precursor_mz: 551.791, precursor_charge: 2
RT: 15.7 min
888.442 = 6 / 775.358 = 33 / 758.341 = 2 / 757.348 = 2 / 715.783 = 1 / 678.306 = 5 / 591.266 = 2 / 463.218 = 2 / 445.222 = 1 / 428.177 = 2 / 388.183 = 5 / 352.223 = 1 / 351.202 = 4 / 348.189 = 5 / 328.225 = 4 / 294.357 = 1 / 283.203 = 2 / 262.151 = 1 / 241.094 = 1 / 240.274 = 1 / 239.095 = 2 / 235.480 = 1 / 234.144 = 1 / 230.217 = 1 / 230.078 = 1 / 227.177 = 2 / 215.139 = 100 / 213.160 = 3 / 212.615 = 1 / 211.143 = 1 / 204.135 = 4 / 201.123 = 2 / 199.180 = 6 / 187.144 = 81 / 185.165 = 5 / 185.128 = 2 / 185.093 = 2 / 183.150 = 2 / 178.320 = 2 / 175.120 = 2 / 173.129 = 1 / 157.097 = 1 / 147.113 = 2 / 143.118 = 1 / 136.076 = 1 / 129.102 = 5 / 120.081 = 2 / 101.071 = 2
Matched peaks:
101.071	imm. Q
129.102	y1-H2O
147.113	y1
157.097	internal-PS-CO
183.150	internal-LP-CO
185.093	internal-PS
187.144	a2
199.180	internal-LL-CO
211.143	internal-LP
215.139	b2
227.177	internal-LL
230.078	internal-DN
234.144	y2
328.225	b3
348.189	y3
388.183	y7 2+
428.177	internal-PSQD
463.218	y4
678.306	y6
757.348	y7-H2O
775.358	y7
888.442	y8
Top candidate: TLLPSQDNSK
Confidence in the match: 99%
Alternatives: none found
Monoisotopic mass: 1101.5666 Da
Explained intensity: 85%
Cleavages seen: 7 of 9
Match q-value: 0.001
Residues whose order the peaks leave open: T1-L2, S5-Q6

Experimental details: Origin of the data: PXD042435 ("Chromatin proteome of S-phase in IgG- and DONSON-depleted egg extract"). Sample from Xenopus laevis. The proteins underwent trypsin digestion. Acquisition was done on Orbitrap Fusion Lumos.